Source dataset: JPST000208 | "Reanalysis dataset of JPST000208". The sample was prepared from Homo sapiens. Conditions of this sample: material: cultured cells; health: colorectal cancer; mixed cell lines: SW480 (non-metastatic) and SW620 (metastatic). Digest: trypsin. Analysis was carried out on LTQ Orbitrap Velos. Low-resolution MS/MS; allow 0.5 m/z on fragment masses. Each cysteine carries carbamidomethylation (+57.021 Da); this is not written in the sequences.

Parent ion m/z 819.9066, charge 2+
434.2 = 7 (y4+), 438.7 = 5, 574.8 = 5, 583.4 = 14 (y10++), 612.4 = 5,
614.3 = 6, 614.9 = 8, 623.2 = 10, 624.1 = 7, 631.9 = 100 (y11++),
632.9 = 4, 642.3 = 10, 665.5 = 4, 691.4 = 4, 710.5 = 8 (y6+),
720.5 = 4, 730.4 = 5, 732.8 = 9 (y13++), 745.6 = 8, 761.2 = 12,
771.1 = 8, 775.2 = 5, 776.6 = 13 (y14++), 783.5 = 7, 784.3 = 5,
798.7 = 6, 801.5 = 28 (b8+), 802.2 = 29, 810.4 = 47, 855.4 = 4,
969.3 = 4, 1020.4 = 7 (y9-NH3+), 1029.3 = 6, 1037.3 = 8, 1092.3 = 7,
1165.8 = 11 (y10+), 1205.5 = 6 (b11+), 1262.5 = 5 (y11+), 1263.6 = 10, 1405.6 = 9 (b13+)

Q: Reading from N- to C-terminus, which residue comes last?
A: Lysine, K.

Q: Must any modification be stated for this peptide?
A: No, there is none to report.

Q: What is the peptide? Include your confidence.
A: {"SSSDPQAQKYIAESK": "high"}

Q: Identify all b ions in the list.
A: b8, b11 and b13.

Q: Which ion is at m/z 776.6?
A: m/z 776.6 is identified as y14++, representing the last 14 residues (SSDPQAQKYIAESK), charge 2+.